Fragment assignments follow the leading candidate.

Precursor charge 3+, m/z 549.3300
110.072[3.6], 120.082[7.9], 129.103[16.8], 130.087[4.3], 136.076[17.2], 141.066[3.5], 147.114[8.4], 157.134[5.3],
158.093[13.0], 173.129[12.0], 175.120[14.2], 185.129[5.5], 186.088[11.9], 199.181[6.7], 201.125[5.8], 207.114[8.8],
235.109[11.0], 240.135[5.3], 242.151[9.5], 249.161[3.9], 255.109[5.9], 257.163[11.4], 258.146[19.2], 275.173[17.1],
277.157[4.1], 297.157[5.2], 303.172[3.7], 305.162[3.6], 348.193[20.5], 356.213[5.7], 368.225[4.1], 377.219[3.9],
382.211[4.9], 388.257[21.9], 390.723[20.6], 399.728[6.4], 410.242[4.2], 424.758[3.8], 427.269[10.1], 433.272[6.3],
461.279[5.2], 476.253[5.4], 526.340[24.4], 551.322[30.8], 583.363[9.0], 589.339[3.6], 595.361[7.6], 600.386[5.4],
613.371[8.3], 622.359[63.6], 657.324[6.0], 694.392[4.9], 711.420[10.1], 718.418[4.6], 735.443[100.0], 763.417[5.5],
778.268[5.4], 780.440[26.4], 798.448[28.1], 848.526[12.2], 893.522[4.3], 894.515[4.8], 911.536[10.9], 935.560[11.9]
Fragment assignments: {"735.443": "y6", "622.359": "y5", "551.322": "y4", "798.448": "b8", "780.440": "b8-H2O", "526.340": "b5", "388.257": "y3", "390.723": "b8-H2O(2+)", "348.193": "internal IAY", "258.146": "y2-NH3", "136.076": "Y immonium", "275.173": "y2", "129.103": "y1-H2O", "158.093": "a2", "848.526": "y7", "173.129": "internal SI-CO", "935.560": "y8", "186.088": "b2", "257.163": "y2-H2O", "235.109": "internal AY", "911.536": "b9", "427.269": "b4", "711.420": "b7", "242.151": "internal LQ", "583.363": "b6", "207.114": "internal AY-CO", "147.114": "y1", "399.728": "b8(2+)", "201.125": "internal SI", "356.213": "b7(2+)", "185.129": "internal IA", "476.253": "internal AYLQ", "157.134": "internal IA-CO", "461.279": "internal IIAY", "297.157": "b3-NH3", "694.392": "b7-NH3", "894.515": "b9-NH3", "718.418": "y6-NH3", "130.087": "y1-NH3", "893.522": "b9-H2O", "410.242": "b4-NH3", "368.225": "y6(2+)", "277.157": "internal YL", "249.161": "internal YL-CO", "303.172": "y5-NH3(2+)"}
Top candidate: NAKLVGQSIIAYLQK (confidence 0.99)
PTMs: none
Error: +7.2 ppm
Intensity explained: 85%
Bond coverage: 12 of 14
Protein match: Coatomer subunit alpha (COPA, P53621)
Position in protein: 617-631
Organism: Homo sapiens
Measured neutral mass: 1644.968 Da
Residues the ladder does not order: N1-A2, K3-L4

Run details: The biological material was derived from Homo sapiens. Digestion protease: trypsin. Fragmentation | HCD.